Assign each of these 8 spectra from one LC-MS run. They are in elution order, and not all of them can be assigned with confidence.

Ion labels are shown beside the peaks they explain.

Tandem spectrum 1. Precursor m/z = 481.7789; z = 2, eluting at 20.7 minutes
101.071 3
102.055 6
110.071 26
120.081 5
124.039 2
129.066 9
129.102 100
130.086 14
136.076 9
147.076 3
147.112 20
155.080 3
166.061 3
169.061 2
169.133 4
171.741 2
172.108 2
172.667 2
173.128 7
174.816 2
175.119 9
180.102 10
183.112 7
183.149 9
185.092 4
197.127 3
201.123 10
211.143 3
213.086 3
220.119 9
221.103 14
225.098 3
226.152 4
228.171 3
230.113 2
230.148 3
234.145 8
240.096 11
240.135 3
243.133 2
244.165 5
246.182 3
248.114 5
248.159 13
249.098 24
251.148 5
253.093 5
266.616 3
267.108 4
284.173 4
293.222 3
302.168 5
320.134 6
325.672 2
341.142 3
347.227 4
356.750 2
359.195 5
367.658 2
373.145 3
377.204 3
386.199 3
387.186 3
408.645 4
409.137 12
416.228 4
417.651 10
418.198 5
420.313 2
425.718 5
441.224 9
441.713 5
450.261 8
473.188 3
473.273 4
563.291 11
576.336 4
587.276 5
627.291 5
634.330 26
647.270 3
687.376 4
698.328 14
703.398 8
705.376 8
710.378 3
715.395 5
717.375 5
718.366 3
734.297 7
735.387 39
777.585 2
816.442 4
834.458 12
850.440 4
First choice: not identified
Precursor neutral mass: 961.543 Da

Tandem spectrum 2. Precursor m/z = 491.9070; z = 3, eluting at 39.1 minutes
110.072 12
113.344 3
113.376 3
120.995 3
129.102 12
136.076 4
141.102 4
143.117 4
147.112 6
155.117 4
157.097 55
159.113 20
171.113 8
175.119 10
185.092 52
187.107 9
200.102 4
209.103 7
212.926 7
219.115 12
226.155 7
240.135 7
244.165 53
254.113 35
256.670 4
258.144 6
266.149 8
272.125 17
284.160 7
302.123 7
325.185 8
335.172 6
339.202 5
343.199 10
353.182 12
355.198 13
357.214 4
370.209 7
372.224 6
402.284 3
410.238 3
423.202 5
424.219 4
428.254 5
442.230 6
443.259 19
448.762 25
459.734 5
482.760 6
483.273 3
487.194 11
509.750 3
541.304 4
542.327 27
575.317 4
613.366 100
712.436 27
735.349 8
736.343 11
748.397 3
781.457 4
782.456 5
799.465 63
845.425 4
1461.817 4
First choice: no reliable match
Precursor neutral mass: 1472.699 Da
Several fragments fit a peptide of similar m/z: SPSVAVAQPK [z=2] - y1 147.112, b2 185.092, y2 244.165, b3 272.125, y3 372.224, b5 442.230, y4 443.259, y5 542.327, y6 613.366, y7 712.436, y8 799.465

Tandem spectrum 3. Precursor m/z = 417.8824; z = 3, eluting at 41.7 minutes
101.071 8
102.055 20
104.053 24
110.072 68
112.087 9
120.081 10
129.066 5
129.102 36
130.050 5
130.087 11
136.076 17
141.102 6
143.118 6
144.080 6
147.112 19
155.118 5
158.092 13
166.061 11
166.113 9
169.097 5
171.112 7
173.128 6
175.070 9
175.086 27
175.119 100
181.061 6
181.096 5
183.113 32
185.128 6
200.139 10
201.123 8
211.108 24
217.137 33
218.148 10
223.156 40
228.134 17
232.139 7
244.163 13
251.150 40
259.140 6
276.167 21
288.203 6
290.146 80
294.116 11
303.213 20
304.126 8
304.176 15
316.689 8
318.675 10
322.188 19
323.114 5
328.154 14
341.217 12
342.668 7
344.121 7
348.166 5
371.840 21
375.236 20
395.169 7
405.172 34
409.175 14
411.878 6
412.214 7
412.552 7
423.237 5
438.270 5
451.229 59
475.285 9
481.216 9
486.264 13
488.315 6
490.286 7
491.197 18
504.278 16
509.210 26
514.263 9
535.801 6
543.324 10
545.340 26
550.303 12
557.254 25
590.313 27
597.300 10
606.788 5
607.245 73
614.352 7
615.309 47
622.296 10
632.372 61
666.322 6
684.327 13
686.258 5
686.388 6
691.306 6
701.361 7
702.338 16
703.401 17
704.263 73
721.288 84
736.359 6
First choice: no reliable match
Precursor neutral mass: 1250.625 Da

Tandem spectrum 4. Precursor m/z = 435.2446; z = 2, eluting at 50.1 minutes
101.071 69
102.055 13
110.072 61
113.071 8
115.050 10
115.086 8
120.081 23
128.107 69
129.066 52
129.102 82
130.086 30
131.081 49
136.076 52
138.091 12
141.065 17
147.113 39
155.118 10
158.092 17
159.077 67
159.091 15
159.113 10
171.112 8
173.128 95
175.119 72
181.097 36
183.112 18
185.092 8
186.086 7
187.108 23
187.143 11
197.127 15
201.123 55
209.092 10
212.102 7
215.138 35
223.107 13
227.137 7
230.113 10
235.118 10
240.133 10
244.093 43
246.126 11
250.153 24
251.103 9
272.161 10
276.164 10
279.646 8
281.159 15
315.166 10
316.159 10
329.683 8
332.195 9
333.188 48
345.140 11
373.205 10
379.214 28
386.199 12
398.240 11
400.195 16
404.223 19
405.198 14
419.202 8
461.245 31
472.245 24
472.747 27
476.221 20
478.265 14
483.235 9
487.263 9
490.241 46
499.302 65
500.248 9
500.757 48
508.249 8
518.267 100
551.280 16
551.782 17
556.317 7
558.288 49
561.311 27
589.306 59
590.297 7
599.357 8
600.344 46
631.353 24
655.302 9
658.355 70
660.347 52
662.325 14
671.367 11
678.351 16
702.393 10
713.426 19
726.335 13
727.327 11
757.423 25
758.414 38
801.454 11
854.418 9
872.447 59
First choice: not identified
Precursor neutral mass: 868.475 Da

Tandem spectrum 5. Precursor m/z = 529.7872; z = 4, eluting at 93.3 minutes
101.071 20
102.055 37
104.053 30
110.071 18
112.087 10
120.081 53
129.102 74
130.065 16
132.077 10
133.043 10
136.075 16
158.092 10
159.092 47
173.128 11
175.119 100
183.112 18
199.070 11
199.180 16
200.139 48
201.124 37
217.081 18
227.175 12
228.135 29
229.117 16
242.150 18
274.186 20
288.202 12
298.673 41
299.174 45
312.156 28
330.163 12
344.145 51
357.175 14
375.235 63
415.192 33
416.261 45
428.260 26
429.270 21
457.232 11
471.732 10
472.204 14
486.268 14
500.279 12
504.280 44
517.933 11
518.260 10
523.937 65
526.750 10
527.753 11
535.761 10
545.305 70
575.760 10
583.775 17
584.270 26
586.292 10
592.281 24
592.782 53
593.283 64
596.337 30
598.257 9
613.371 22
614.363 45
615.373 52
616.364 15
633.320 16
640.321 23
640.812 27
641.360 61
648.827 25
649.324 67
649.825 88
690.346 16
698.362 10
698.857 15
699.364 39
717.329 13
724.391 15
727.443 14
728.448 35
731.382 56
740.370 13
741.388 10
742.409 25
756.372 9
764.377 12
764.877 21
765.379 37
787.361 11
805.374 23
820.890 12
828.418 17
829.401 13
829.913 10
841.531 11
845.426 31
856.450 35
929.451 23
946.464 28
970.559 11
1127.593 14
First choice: none found
Precursor neutral mass: 2115.120 Da

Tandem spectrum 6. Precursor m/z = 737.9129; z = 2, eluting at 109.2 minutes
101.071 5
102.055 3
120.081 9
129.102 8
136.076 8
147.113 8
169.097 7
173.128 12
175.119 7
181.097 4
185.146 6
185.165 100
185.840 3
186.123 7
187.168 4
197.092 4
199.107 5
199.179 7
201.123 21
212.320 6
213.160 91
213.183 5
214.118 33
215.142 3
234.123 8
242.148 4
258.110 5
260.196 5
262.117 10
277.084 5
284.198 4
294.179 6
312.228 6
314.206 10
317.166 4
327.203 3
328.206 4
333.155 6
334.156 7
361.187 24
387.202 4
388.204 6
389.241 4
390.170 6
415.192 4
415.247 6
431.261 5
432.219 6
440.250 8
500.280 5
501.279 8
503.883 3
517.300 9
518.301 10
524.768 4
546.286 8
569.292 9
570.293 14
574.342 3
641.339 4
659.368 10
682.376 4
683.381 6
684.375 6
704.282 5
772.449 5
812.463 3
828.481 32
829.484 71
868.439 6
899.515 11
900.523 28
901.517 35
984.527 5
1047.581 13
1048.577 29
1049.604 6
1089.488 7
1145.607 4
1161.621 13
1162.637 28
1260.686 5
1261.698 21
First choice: no confident match
Precursor neutral mass: 1473.811 Da
Several fragments fit a peptide of similar m/z: VIVNFAPTIQEIK [z=2] - y1 147.113, b2 213.160, y2 260.196, b3 312.228, y3 389.241, y4 517.300, y7 828.481, y8 899.515

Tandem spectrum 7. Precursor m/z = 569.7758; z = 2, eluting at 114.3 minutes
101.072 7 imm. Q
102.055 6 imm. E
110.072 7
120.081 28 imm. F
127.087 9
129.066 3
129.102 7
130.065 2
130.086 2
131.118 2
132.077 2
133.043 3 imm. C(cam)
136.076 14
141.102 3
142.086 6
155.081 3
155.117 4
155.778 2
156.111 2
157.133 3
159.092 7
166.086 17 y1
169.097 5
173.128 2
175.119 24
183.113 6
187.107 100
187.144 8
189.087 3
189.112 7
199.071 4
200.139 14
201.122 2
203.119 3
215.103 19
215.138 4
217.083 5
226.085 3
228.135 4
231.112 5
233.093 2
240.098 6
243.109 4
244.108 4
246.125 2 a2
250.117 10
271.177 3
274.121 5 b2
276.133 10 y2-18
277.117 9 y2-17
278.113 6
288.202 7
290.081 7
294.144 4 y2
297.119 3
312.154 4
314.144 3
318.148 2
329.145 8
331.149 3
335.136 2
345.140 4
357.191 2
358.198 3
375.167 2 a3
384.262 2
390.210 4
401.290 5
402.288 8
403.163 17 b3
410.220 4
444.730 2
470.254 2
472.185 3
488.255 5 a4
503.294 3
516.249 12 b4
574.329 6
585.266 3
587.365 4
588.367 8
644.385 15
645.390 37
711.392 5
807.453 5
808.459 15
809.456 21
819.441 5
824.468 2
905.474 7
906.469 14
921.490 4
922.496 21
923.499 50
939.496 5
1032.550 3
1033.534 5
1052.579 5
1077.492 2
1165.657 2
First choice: LC(+57.02)ELLSEQF (favoured)
Precursor neutral mass: 1137.537 Da
Probably co-isolated: NLNQALLDLHALGSAR [z=3] - y1 175.119, b2 228.135, y4 390.210, y5 503.294, y6 574.329, y7 711.392, y8 824.468, y9 939.496, y10 1052.579

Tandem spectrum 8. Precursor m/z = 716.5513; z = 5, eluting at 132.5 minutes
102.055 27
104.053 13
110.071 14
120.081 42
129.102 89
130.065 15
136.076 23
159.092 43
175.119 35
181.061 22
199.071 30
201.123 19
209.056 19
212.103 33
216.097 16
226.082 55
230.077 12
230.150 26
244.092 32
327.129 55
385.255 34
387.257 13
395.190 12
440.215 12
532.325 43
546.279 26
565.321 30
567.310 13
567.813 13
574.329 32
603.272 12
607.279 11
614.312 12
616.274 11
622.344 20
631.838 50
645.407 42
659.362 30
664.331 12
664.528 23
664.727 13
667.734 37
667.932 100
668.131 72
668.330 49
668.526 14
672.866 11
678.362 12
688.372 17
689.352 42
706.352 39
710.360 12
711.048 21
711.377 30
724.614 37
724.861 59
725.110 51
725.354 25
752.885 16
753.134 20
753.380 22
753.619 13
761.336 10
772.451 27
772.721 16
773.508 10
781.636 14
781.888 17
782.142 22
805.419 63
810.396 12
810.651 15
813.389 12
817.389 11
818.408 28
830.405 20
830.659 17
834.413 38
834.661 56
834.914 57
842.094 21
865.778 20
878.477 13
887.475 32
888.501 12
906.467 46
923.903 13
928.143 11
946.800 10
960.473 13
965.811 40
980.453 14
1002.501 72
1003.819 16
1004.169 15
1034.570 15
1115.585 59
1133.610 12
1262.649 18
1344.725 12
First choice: no reliable match
Precursor neutral mass: 3577.720 Da

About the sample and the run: Source species: Mus musculus. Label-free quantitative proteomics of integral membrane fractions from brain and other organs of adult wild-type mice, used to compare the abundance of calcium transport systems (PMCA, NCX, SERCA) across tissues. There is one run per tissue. The sample: genotype: wild type; material: forebrain; extract: integral membrane fraction (carbonate-extracted); time: adult. The protein sample was treated with trypsin for digestion.